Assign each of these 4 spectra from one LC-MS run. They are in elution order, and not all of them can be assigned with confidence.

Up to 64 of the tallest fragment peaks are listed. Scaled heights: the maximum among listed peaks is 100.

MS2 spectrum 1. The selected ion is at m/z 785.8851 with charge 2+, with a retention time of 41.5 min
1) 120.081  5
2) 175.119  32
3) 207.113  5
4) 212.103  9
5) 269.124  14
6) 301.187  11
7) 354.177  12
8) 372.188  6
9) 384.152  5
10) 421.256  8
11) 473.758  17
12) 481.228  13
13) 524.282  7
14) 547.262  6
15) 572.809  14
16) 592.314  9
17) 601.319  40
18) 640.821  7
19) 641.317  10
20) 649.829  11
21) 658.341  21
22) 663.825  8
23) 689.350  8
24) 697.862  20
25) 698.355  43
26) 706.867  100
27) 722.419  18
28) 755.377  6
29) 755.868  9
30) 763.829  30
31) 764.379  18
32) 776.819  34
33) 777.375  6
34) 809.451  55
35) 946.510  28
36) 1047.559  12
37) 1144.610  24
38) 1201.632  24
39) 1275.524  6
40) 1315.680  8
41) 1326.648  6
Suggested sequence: (carb)-DPNGPTHSSTLFVR
Probability: 99%
Matched peaks: 706.867 = y13++ | 809.451 = y7 | 698.355 = y13-NH3++ | 601.319 = y11++ | 175.119 = y1 | 946.510 = y8 | 1201.632 = y11 | 1144.610 = y10 | 658.341 = y12++ | 697.862 = y13-H2O++ | 722.419 = y6 | 473.758 = y8++ | 572.809 = y10++ | 269.124 = PNG internal | 1047.559 = y9 | 649.829 = y12-NH3++ | 592.314 = y11-H2O++ | 212.103 = PN internal | 421.256 = y3 | 1315.680 = y12 | 524.282 = y9++ | 777.375 = prec-NH3++ | 120.081 = immonium F

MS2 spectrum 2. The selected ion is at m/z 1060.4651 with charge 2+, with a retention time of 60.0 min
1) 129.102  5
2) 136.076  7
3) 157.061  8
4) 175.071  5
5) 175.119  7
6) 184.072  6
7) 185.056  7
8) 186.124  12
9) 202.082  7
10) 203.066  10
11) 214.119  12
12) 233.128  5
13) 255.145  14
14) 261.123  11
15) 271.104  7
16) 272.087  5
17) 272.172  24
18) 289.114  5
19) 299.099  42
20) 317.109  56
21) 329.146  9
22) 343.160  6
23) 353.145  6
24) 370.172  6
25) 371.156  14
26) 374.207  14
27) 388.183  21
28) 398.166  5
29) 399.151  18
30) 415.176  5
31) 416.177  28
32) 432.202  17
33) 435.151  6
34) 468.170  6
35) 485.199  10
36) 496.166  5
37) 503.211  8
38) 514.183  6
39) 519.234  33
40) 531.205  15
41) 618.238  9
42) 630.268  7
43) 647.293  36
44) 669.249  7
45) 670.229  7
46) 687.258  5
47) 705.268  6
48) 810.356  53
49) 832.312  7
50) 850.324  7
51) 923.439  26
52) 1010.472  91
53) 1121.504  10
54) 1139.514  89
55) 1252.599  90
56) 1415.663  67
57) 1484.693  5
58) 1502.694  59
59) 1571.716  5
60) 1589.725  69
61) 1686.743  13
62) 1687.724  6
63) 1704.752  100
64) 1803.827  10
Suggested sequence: NSN(deam)VDSSYLESLYQSC(cam)PR
Probability: 80%
Other candidates: N(deam)SNVDSSYLESLYQSC(cam)PR (confidence 20%)
These differ only in where the modification sits.
Matched peaks for the leading candidate: 1704.752 = y14 | 1010.472 = y8 | 1252.599 = y10 | 1139.514 = y9 | 1589.725 = y13 | 1415.663 = y11 | 1502.694 = y12 | 317.109 = b3 | 810.356 = y6 | 299.099 = b3-H2O | 647.293 = y5 | 519.234 = y4 | 416.177 = b4 | 923.439 = y7 | 272.172 = y2 | 388.183 = a4 | 399.151 = b4-NH3 | 432.202 = y3 | 531.205 = b5 | 255.145 = y2-NH3 | 1686.743 = y14-H2O | 203.066 = SN(deam) internal | 1803.827 = y15 | 1121.504 = y9-H2O | 618.238 = b6 | 157.061 = SS-H2O internal | 503.211 = a5 | 136.076 = immonium Y | 175.119 = y1 | 185.056 = b2-NH3 | 202.082 = b2 | 630.268 = y5-NH3 | 850.324 = b8-H2O | 184.072 = b2-H2O | 705.268 = b7 | 1687.724 = y14-NH3 | 514.183 = b5-NH3 | 415.176 = y3-NH3 | 289.114 = a3 | 1484.693 = y12-H2O | 398.166 = b4-H2O | 175.071 = SS internal | 687.258 = b7-H2O | 1571.716 = y13-H2O

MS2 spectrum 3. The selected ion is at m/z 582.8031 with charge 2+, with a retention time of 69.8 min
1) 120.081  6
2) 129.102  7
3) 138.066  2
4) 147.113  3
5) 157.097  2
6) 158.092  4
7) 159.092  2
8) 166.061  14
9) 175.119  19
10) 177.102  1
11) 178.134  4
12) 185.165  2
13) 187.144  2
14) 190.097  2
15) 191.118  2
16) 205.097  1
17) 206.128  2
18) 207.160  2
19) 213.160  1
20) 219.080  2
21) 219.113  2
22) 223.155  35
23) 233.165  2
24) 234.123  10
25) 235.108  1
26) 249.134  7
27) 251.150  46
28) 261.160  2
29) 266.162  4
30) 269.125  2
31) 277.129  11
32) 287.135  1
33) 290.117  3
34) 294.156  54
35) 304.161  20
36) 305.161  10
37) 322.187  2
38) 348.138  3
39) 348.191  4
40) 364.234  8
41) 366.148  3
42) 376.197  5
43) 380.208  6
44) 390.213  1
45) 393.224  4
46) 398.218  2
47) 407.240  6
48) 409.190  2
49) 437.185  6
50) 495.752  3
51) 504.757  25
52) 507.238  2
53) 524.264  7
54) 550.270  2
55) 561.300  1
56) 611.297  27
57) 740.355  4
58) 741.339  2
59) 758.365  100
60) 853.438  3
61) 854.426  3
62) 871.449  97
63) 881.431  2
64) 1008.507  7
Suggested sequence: (carb)-IHLFSMAFR
Probability: 99%
Matched peaks: 758.365 = y6 | 871.449 = y7 | 294.156 = b2 | 251.150 = HL internal | 223.155 = HL-CO internal | 611.297 = y5 | 504.757 = y8++ | 175.119 = y1 | 305.161 = y2-NH3 | 129.102 = a1 | 1008.507 = y8 | 524.264 = y4 | 407.240 = b3 | 120.081 = immonium F | 437.185 = FSMA internal | 376.197 = y3-NH3 | 158.092 = y1-NH3 | 266.162 = a2 | 740.355 = y6-H2O | 348.191 = LFS internal | 393.224 = y3 | 853.438 = y7-H2O | 348.138 = FSM-H2O internal | 290.117 = SMA internal | 366.148 = FSM internal | 495.752 = b8++ | 854.426 = y7-NH3 | 398.218 = HLF internal | 261.160 = LF internal | 322.187 = y2 | 219.113 = AF internal | 507.238 = y4-NH3 | 233.165 = LF-CO internal | 741.339 = y6-NH3 | 191.118 = AF-CO internal | 219.080 = SM internal | 157.097 = b1 | 235.108 = FS internal

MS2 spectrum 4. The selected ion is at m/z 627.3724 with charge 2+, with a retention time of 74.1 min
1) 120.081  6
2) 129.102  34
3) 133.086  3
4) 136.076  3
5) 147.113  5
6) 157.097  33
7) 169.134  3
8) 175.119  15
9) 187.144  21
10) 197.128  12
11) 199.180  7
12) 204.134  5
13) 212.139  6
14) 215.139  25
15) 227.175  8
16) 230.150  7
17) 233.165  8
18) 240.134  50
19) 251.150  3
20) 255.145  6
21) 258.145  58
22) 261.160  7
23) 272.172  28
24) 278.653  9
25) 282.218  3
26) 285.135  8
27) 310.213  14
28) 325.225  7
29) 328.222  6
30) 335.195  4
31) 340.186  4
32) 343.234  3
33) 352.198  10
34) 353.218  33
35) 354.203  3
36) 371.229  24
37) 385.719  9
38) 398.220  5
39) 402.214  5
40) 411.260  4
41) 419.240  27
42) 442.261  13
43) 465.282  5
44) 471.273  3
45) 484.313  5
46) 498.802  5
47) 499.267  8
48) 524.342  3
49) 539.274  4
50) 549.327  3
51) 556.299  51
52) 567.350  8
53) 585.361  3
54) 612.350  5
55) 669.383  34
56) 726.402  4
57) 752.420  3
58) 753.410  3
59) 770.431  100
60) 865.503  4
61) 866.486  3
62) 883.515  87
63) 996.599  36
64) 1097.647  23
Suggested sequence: (carb)-LTLLTLHFPR
Probability: 99%
Matched peaks: 770.431 = y6 | 883.515 = y7 | 258.145 = b2 | 556.299 = y4 | 240.134 = b2-H2O | 996.599 = y8 | 129.102 = a1 | 669.383 = y5 | 353.218 = b3-H2O | 157.097 = b1 | 272.172 = y2 | 419.240 = y3 | 215.139 = TL internal | 371.229 = b3 | 1097.647 = y9 | 187.144 = TL-CO internal | 175.119 = y1 | 310.213 = TLL-H2O internal | 442.261 = y7++ | 197.128 = TL-H2O internal | 352.198 = TLH internal | 385.719 = y6++ | 567.350 = b5-H2O | 499.267 = TLHF internal | 227.175 = LL internal | 285.135 = HF internal | 230.150 = a2 | 199.180 = LL-CO internal | 328.222 = TLL internal | 255.145 = y2-NH3 | 120.081 = immonium F | 402.214 = y3-NH3 | 484.313 = b4 | 465.282 = LTLH internal | 498.802 = y8++ | 398.220 = LHF internal | 865.503 = y7-H2O | 335.195 = y5++ | 539.274 = y4-NH3 | 251.150 = LH internal | 585.361 = b5 | 343.234 = a3 | 866.486 = y7-NH3 | 549.327 = y9++ | 753.410 = y6-NH3 | 752.420 = y6-H2O

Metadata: The analysed material came from Homo sapiens. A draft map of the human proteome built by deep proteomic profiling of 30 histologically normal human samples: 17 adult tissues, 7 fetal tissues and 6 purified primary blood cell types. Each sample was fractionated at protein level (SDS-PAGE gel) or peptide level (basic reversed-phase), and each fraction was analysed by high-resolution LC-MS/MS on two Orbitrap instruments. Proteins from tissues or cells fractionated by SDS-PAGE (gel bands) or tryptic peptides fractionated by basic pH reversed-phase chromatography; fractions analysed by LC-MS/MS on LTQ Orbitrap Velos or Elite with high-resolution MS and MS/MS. Recorded for this sample: clinical group: histologically normal; time: adult; material: CD4+ T cells; extract: basic reversed-phase peptide fractionation; method: basic reversed-phase fractionation, LTQ Orbitrap Elite; fraction: 04. Proteolytic enzyme: trypsin. The fragmentation method was HCD.